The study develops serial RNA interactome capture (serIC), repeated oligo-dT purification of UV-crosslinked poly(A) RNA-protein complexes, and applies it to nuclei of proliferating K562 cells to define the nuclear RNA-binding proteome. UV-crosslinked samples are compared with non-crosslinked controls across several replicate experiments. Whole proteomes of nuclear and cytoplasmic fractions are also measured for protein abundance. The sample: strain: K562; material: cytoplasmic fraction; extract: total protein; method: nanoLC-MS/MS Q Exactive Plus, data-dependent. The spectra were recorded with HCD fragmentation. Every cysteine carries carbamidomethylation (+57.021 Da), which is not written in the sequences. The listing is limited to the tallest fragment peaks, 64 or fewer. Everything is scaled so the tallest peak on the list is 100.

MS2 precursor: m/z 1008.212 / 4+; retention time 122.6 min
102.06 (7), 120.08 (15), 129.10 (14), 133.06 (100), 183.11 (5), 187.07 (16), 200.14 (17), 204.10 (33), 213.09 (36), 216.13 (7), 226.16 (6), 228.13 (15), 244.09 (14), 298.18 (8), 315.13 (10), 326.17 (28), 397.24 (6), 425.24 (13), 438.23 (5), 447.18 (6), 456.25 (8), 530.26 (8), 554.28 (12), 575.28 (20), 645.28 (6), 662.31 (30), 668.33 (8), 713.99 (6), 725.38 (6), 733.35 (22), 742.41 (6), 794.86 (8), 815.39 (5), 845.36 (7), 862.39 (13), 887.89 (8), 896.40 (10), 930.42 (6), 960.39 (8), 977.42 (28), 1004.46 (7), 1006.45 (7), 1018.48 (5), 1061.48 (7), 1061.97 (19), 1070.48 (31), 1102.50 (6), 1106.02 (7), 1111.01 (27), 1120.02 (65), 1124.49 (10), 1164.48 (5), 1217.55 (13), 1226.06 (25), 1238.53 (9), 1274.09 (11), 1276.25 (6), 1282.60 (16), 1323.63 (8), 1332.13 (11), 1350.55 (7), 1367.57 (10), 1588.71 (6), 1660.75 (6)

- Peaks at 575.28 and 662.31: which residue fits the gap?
  Peak-to-peak difference 87.03; matches serine (S), residue mass 87.03.

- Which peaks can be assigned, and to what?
  133.06 [y1], 204.10 [y2], 447.18 [y4], 575.28 [y5], 662.31 [y6], 733.35 [y7], 862.39 [y8], 977.42 [y9], 1124.49 [y10], 1238.53 [y11], 1367.57 [y12], 896.40 [y16++], 228.13 [b2], 456.25 [b4], 742.41 [b7], 1070.48 [b19++], 713.99 [b19+++], 1120.02 [b20++], 1226.06 [b22++], 1282.60 [b23++], 1332.13 [b24++], 1018.48 [b27+++], 1276.25 [b34+++], 187.07 [y2-NH3], 315.13 [y3-H2O], 645.28 [y6-NH3], 845.36 [y8-NH3], 960.39 [y9-NH3], 1350.55 [y12-NH3], 887.89 [y16-NH3++], 438.23 [b4-H2O], 725.38 [b7-NH3], 1004.46 [b18-NH3++], 1061.48 [b19-H2O++], 1061.97 [b19-NH3++], 1111.01 [b20-H2O++], 1217.55 [b22-NH3++], 1274.09 [b23-NH3++], 1323.63 [b24-NH3++], 200.14 [a2], 213.09 [internal PD], 216.13 [internal SK], 226.16 [internal PK], 244.09 [internal EN], 326.17 [internal PDL], 425.24 [internal VPDL], 554.28 [internal PDLVE], 668.33 [internal PDLVEN], 102.06 [imm. E], 120.08 [imm. F]

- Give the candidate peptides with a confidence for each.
  QVLDSKAPKPEDIDEEDDDVPDLVENFDEASKNEAN, high, 99%

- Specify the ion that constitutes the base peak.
  Peak at m/z 133.06, assigned y1: the last residue (N), charge 1+.

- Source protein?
  Transcription factor BTF3 homolog 4 (BTF3L4, Q96K17), residues 123 to 158.